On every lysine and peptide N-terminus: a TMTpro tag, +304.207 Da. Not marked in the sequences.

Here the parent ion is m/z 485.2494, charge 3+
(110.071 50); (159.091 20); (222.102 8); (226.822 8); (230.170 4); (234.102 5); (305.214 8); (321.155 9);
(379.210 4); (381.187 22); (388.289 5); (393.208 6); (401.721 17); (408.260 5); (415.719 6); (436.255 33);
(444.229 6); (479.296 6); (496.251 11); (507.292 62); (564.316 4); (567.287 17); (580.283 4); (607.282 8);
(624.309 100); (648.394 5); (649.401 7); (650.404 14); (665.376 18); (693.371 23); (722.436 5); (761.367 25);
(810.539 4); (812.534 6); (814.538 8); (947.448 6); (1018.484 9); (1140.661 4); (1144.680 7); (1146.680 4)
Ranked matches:
1. MAWHGAGTYR 99%
Share of listed intensity explained: 77%; Precursor neutral mass: 1452.726 Da; Order taken from the database: G7-R10
Peaks accounted for: 624.31 y6 | 507.29 b2 | 110.07 Imm-H | 436.26 b1 | 761.37 y7 | 693.37 b3 | 381.19 y7²⁺ | 159.09 Imm-W | 665.38 a3 | 567.29 y5 | 496.25 y4 | 321.16 y2-NH3 | 1018.48 y9 | 305.21 intact tag | 607.28 y6-NH3 | 479.30 a2 | 947.45 y8 | 444.23 b5²⁺ | 415.72 b4²⁺ | 408.26 a1

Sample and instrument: Proteolytic enzyme: trypsin. Measurements were performed with Orbitrap Fusion Lumos as the instrument.